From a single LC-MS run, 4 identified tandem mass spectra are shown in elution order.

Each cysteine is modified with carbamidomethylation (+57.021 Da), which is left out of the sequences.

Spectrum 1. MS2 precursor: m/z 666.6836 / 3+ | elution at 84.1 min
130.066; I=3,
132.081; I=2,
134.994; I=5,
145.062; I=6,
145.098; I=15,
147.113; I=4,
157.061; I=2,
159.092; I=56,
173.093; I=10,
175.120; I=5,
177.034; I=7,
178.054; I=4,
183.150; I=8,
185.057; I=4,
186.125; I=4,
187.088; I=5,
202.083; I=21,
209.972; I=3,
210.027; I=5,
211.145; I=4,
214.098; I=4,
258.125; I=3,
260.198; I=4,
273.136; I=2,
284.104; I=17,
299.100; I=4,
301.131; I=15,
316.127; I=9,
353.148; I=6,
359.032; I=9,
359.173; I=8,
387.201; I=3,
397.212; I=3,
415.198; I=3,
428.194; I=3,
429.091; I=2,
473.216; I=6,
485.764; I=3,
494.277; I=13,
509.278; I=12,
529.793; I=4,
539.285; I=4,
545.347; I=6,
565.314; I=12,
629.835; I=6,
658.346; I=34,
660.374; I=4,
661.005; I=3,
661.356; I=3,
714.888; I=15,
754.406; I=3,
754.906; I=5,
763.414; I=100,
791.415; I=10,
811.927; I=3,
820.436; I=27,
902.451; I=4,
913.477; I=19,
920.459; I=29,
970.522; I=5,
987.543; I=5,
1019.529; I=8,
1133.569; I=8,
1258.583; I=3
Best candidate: TAWNPLGEAAPPGELYRR (prob. 98%)
Peak assignments: 175.12 is y1 +R; 987.54 is y8; 529.79 is y9++ +A; 565.31 is y10++ +A; 629.84 is y11++ +E; 658.35 is y12++ +G; 714.89 is y13++ +L; 763.41 is y14++ +P; 820.44 is y15++ +N; 913.48 is y16++ +W; 173.09 is b2 +TA; 359.17 is b3 +W; 473.22 is b4 +N; 970.52 is y8-NH3; 485.76 is y8-NH3++; 754.41 is y14-H2O++; 754.91 is y14-NH3++; 811.93 is y15-NH3++; 145.10 is a2; 661.01 is prec-NH3+++; 183.15 is int PL-CO; 211.15 is int PL; 258.13 is int AW; 273.14 is int WN-CO; 301.13 is int WN; 397.21 is int PLGE; 539.29 is int PLGEAA; 159.09 is W immonium

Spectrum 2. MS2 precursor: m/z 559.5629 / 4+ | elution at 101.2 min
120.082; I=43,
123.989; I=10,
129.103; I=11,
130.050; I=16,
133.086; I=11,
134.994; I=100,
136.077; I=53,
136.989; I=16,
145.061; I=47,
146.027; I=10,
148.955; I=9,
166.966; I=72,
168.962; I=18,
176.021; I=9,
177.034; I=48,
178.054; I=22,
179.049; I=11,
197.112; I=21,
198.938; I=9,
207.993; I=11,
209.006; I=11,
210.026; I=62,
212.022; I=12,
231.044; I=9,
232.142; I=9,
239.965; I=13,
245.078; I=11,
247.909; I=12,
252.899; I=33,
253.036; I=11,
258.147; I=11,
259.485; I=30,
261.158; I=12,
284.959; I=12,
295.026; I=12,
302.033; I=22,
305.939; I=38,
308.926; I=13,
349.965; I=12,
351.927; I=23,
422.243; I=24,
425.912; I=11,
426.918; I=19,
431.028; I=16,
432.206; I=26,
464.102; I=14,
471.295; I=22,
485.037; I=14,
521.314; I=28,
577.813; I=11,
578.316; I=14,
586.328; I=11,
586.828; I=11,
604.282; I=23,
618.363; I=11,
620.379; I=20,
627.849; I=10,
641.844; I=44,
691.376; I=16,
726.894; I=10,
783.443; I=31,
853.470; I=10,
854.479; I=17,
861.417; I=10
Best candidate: FFHPKPVPGFQVAYVVFQK (prob. 99%)
Peak assignments: 422.24 is y3 +FQK; 521.31 is y4 +V; 261.16 is y4++; 620.38 is y5 +V; 783.44 is y6 +Y; 854.48 is y7 +A; 432.21 is b3 +FFH; 853.47 is b7; 577.81 is b10++ +PGF; 641.84 is b11++ +Q; 691.38 is b12++ +V; 726.89 is b13++ +A; 129.10 is y1-H2O; 258.15 is y2-NH3; 120.08 is F immonium; 136.08 is Y immonium; 578.32 is b10++ iso1

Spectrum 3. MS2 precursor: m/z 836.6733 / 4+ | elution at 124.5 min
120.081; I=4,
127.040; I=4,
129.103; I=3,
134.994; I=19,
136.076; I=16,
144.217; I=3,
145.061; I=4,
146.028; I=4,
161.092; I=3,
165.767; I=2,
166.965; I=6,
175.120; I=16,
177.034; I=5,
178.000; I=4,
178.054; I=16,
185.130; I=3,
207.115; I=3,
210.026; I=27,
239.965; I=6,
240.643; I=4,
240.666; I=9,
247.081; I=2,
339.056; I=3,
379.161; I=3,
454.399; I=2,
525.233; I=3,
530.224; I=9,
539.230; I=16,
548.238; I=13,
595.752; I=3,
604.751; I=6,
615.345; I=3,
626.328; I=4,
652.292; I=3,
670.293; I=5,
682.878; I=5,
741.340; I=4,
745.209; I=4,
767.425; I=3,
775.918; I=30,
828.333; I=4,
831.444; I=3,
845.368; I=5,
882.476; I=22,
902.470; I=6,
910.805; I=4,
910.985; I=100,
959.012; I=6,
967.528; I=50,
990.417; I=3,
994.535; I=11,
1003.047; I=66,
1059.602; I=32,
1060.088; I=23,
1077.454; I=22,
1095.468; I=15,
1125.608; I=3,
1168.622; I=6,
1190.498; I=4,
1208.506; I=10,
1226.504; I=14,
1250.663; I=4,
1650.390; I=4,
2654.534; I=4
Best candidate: QPSTQSDTYSMLALGNVWLQTLHQPTRDR (prob. 90%)
Peak assignments: 175.12 is y1 +R; 626.33 is y10++; 682.88 is y11++ +L; 775.92 is y12++ +W; 882.48 is y14++ +NV; 910.99 is y15++ +G; 967.53 is y16++ +L; 1003.05 is y17++ +A; 1168.62 is y20++ +SML; 845.37 is b8; 1095.47 is b10 +YS; 1226.50 is b11 +M; 902.47 is y15-NH3++; 959.01 is y16-NH3++; 994.54 is y17-NH3++; 525.23 is b5-NH3; 828.33 is b8-NH3; 990.42 is b9-H2O; 1077.45 is b10-H2O; 1208.51 is b11-H2O; 185.13 is int LA; 136.08 is Y immonium

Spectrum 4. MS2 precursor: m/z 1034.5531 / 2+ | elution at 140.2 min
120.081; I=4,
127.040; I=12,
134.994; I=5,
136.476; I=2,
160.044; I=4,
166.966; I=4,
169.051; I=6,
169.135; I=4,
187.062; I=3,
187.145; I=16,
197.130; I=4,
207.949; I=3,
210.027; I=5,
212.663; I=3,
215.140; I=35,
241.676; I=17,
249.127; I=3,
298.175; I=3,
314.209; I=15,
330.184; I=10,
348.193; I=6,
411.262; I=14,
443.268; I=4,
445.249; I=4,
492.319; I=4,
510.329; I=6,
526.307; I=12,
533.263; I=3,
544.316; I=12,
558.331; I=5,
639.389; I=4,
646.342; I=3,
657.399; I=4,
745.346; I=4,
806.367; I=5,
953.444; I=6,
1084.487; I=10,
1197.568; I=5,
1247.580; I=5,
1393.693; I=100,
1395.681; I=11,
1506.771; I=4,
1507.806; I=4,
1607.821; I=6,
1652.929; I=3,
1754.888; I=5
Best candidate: TLVFTLPVIMFCLEQEK (prob. 99%)
Peak assignments: 533.26 is y4; 646.34 is y5 +L; 806.37 is y6 +C; 953.44 is y7 +F; 1084.49 is y8 +M; 1197.57 is y9 +I; 1393.69 is y11 +PV; 1506.77 is y12 +L; 1607.82 is y13 +T; 1754.89 is y14 +F; 215.14 is b2 +TL; 314.21 is b3 +V; 197.13 is b2-H2O; 443.27 is b4-H2O; 544.32 is b5-H2O; 657.40 is b6-H2O; 187.15 is a2; 249.13 is int FT; 330.18 is int VFT-H2O; 348.19 is int VFT; 411.26 is int TLPV; 120.08 is F immonium

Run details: The sample comes from Homo sapiens. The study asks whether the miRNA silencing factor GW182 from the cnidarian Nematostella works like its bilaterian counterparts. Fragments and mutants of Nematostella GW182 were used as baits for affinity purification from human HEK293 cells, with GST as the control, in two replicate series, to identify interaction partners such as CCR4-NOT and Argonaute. Digestion: trypsin. The data were collected using HCD fragmentation.